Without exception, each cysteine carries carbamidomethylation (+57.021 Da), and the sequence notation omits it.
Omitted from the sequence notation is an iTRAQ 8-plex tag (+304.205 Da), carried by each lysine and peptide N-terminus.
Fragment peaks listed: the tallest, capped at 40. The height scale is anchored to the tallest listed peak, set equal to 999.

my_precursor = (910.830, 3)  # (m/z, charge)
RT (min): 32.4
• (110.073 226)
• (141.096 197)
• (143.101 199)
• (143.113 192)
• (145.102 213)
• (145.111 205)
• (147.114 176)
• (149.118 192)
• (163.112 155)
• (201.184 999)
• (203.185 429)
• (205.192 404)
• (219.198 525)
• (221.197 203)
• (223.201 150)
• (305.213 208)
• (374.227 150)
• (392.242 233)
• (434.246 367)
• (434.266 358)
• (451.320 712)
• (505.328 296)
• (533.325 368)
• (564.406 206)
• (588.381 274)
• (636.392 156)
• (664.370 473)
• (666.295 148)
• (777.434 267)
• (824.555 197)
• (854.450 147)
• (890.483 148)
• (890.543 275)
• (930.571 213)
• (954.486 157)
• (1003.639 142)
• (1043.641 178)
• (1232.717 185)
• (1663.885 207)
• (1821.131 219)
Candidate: SIYGEKFDDENFILK (0.90)
Modifications: only the fixed ones
Elemental formula: C105[13C]21H196N27[15N]3O36
Calculated monoisotopic mass: 2729.5044 Da
Explained intensity: 21%
Cleavages seen: 7 of 14
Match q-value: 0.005
Annotation: 451.320 [y1], 505.328 [b2], 392.242 [b1], 305.213 [cleaved tag], 1663.885 [b9], 564.406 [y2], 824.555 [y4], 854.450 [b5]

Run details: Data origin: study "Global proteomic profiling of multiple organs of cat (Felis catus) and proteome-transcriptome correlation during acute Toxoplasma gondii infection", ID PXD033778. Organism: Felis catus. Conditions of this sample: time: 7 days post-infection. The protein sample was treated with trypsin for digestion. Acquisition was done on TripleTOF 5600.